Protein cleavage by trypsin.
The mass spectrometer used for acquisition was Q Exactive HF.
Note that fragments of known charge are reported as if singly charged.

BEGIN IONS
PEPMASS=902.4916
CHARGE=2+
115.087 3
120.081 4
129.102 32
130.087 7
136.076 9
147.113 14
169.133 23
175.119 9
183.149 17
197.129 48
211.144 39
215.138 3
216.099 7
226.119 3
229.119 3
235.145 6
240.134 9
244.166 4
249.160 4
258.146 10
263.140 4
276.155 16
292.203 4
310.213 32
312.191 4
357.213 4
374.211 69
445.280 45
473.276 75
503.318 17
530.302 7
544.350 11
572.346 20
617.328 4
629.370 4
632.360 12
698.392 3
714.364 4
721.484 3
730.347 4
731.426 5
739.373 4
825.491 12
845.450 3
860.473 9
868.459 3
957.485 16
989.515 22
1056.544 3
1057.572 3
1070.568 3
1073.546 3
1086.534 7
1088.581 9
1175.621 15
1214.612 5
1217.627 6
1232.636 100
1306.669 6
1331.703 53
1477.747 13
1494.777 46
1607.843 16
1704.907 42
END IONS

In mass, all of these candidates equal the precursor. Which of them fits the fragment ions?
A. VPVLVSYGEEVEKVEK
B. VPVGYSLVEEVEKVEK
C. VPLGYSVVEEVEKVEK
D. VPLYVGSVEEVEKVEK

VPLYVGSVEEVEKVEK, labeled D.

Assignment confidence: secure
Peak annotations: 129.102 = y1-H2O, 130.087 = y1-NH3, 136.076 = immonium Y, 147.113 = y1, 169.133 = a2, 183.149 = int. PL-CO, 197.129 = b2, 211.144 = int. PL, 229.119 = int. VE, 235.145 = int. YV-CO, 258.146 = y2-H2O, 263.140 = int. YV, 276.155 = y2, 292.203 = b3-H2O, 310.213 = b3, 357.213 = y3-H2O, 374.211 = int. PLY, 445.280 = a4, 473.276 = b4, 503.318 = y4, 544.350 = a5, 572.346 = b5, 617.328 = int. PLYVGS, 629.370 = b6, 632.360 = y5, 698.392 = b7-H2O, 731.426 = y6, 739.373 = y13-NH3++, 860.473 = y7, 989.515 = y8, 1070.568 = y9-H2O, 1073.546 = b10, 1088.581 = y9, 1175.621 = y10, 1214.612 = y11-H2O, 1232.636 = y11, 1331.703 = y12, 1477.747 = y13-NH3, 1494.777 = y13, 1607.843 = y14, 1704.907 = y15